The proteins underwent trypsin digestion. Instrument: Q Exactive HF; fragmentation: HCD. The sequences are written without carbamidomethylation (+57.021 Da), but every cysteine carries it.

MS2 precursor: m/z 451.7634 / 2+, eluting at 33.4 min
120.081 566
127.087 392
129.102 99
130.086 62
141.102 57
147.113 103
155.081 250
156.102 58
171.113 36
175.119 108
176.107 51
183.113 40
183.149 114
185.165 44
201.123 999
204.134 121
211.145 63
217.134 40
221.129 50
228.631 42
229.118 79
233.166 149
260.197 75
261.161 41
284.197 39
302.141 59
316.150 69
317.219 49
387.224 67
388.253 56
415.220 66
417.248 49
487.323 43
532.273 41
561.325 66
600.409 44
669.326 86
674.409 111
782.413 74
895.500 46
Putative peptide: DIISDVIK
How sure: 0.90
Mods: none
Mass error: +0.2 ppm
Share of listed intensity explained: 38%
Cleavages seen: 4 of 7
Neutral mass: 901.512 Da
Residues the ladder does not order: D1-I2, S4-V6
Identified fragments:
129.102: y1-H2O
130.086: y1-NH3
147.113: y1
201.123: a2
229.118: b2
260.197: y2
316.150: internal-ISD
415.220: internal-ISDV
561.325: y5
674.409: y6
Probable co-eluting peptide: GPFLVALGK, 2+, precursor 451.28. Ions: b2 155.081, y2 204.134, y3 317.219, y4 388.253, y5 487.323, y6 600.409